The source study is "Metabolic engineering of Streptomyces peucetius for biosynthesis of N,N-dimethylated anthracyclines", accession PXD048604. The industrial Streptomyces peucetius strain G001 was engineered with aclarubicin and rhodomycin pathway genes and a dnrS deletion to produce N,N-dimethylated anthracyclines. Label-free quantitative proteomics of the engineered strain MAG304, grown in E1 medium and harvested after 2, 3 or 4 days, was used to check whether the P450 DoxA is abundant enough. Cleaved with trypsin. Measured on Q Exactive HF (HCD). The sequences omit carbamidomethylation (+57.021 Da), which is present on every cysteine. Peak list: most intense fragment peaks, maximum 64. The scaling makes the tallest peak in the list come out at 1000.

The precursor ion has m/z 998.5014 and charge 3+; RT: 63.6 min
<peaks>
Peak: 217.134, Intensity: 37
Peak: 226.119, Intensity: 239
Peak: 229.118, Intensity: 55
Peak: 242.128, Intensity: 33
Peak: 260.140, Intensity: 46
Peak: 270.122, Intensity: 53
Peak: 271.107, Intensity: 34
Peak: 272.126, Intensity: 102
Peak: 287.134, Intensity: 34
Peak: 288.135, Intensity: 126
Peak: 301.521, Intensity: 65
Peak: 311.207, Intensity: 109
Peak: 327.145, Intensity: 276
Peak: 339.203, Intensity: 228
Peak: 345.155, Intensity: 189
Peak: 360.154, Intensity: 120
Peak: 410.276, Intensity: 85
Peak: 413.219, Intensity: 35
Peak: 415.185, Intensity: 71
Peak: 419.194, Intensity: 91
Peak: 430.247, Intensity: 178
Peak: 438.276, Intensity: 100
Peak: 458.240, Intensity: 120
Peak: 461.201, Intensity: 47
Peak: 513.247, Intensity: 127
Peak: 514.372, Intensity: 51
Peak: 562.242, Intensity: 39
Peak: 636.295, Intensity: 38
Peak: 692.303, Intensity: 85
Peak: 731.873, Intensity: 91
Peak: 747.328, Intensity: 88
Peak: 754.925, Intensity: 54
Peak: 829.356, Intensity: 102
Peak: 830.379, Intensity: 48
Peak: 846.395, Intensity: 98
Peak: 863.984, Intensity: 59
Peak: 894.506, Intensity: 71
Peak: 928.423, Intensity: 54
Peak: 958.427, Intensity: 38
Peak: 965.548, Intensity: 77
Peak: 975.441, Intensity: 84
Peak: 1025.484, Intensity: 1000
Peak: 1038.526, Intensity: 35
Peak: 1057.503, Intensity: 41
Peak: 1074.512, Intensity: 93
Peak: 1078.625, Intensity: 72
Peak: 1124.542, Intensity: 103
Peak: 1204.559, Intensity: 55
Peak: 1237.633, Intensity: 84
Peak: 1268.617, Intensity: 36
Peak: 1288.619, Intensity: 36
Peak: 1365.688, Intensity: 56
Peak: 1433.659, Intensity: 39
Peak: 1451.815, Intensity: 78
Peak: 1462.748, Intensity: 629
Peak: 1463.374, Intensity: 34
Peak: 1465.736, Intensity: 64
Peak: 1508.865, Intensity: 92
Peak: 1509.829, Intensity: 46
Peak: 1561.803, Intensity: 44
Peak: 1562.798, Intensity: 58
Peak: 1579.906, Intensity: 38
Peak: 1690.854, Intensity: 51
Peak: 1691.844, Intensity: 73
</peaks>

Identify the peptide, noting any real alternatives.
WTGLPFDTTGQVEVPGALVPVHCEVER, firm

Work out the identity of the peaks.
1025.484 (y(8)); 1462.748 (y(13)); 327.145 (b(3)-H2O); 226.119 (PGA internal); 339.203 (PGAL internal); 345.155 (b(3)); 430.247 (a(4)); 513.247 (y(8)^2); 288.135 (b(2)); 458.240 (b(4)); 360.154 (PFD internal); 1124.542 (y(9)); 829.356 (y(6)); 731.873 (y(13)^2); 692.303 (y(5)); 1237.633 (y(10)); 1691.844 (y(15) M+1); 415.185 (y(6)^2); 1562.798 (y(14) M+1); 1365.688 (y(12)); 229.118 (VE internal); 1204.559 (b(11)); 928.423 (y(7)); 270.122 (b(2)-H2O); 1690.854 (y(15)); 461.201 (PFDT internal); 260.140 (a(2)); 1561.803 (y(14)); 1268.617 (y(23)^2); 1038.526 (y(19)^2); 287.134 (y(2)-NH3)

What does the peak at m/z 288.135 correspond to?
mz=288.135; ion=b(2); description=the first 2 residues (WT), charge 1+

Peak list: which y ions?
y5, y6, y7, y8, y9, y10, y12, y13, y14, y15, y19 and y23.